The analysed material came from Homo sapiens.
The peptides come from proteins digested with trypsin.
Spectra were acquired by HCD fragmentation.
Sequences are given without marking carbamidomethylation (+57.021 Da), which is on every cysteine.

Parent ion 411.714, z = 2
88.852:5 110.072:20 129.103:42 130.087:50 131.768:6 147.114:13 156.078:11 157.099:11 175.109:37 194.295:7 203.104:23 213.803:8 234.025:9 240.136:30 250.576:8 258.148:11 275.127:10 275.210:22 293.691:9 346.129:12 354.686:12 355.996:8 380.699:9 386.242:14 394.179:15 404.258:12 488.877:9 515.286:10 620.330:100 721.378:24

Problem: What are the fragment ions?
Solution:
- 147.11: y1
- 275.21: y2
- 404.26: y3
- 620.33: y5
- 721.38: y6
- 203.10: b2
- 129.10: y1-18
- 130.09: y1-17
- 386.24: y3-18
- 515.29: y4-18
- 258.15: y4-18^2
- 175.11: a2
- 346.13: int SEE

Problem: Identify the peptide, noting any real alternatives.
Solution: TTSEEKK [0.99]

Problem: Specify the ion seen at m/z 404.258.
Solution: The ion at m/z 404.258 is y3, corresponding to the last 3 residues (EKK), charge 1+.

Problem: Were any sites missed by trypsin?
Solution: 1 skipped, after K6.

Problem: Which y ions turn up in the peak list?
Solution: y1, y2, y3, y5 and y6.